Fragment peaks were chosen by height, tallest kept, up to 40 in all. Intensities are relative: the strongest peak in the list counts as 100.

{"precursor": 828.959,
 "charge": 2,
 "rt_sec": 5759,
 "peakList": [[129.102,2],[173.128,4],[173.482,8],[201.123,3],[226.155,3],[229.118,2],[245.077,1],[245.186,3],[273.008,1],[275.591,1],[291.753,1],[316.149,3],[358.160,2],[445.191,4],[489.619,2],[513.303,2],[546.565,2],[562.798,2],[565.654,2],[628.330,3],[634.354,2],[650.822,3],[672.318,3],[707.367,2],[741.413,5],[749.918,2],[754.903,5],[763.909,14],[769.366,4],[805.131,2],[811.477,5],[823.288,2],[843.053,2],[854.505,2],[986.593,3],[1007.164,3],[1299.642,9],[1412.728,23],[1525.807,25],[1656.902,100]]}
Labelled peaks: 245.186 -> y2 +LL; 201.123 -> b2 +SL; 316.149 -> b3 +D; 445.191 -> b4 +E; 672.318 -> b6 +LN; 769.366 -> b7 +P; 1299.642 -> b12; 1412.728 -> b13 +L; 1525.807 -> b14 +L; 173.128 -> a2; 1656.902 -> precursor; 358.160 -> internal LDE; 513.303 -> internal PKSTV; 628.330 -> internal PKSTVD
Possible peptides: {"SLDELNPKSTVDLLL": 0.99}
Modifications: none | Chemical formula: C73H125N17O26 | Explained intensity: 70% | Bonds covered: 8 of 14 | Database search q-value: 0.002 | From protein: SH3 domain-binding protein 4 (SH3BP4, Q9P0V3) | Protein positions: 180-194 | Taxon: Homo sapiens

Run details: Sample source (organism): Homo sapiens. Sample details: run type: fraction series; strain: SK-N-MC expressing HLA-A*02:01; material: cells; health: Ewing sarcoma; treatment: untreated; extract: HLA class I peptides (bb7.2 immunoprecipitation); fraction: 10. There was no protease digestion in this experiment. MS used: Orbitrap Fusion.